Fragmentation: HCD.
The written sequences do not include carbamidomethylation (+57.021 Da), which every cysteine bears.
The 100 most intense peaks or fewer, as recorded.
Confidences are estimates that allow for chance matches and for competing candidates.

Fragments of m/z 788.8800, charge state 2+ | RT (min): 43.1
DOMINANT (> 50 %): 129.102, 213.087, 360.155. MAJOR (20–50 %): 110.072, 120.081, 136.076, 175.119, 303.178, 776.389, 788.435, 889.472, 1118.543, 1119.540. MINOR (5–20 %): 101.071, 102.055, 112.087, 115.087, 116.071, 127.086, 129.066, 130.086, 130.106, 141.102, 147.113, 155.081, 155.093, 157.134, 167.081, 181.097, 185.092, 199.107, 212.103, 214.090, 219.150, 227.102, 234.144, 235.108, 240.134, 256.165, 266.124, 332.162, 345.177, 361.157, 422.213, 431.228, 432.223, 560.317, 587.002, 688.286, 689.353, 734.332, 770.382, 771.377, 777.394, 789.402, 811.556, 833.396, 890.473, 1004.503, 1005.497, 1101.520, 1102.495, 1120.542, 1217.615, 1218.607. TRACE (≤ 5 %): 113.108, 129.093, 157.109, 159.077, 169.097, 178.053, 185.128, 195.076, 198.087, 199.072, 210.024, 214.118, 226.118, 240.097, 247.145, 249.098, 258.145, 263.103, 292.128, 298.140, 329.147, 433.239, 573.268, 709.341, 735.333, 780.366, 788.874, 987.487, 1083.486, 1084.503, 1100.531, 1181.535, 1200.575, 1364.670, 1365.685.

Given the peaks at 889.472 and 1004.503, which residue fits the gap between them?
A difference of 115.031 is observed; it matches aspartate (D), residue mass 115.027.

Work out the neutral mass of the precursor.
Result 1575.745 Da; calc: (m/z − 1.00728) × 2.

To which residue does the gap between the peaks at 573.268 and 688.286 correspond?
Spacing 115.018 -> aspartate (D), residue mass 115.027.

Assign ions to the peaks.
175.119 y(1)+
303.178 y(2)+
432.223 y(3)+
560.317 y(4)+
689.353 y(5)+
776.389 y(6)+
889.472 y(7)+
1004.503 y(8)+
1118.543 y(9)+
1217.615 y(10)+
1364.670 y(11)+
213.087 b(2)+
360.155 b(3)+
573.268 b(5)+
688.286 b(6)+
157.109 y(1)-H2O+
987.487 y(8)-NH3+
1100.531 y(9)-H2O+
1101.520 y(9)-NH3+
1200.575 y(10)-NH3+
195.076 b(2)-H2O+
185.092 a(2)+
332.162 a(3)+
780.366 prec-NH3++
214.118 internal VN
219.150 internal FV-CO
235.108 internal DF-CO
240.134 internal EK-H2O
247.145 internal FV
258.145 internal EK
263.103 internal DF
329.147 internal VND
345.177 internal SEK
101.071 imm Q
102.055 imm E
112.087 imm R-NH3
120.081 imm F
214.090 b(2)+ isotope
361.157 b(3)+ isotope
777.394 y(6)+ isotope
890.473 y(7)+ isotope
1119.540 y(9)+ isotope
1120.542 y(9)+ 2nd isotope
1365.685 y(11)+ isotope

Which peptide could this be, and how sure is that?
PDFVNDISEKEQR
Confidence: strong
Next best: nothing close

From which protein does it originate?
Hematopoietic lineage cell-specific protein (HCLS1, P14317), residues 25 to 37.

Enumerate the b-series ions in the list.
b2, b3, b5 and b6.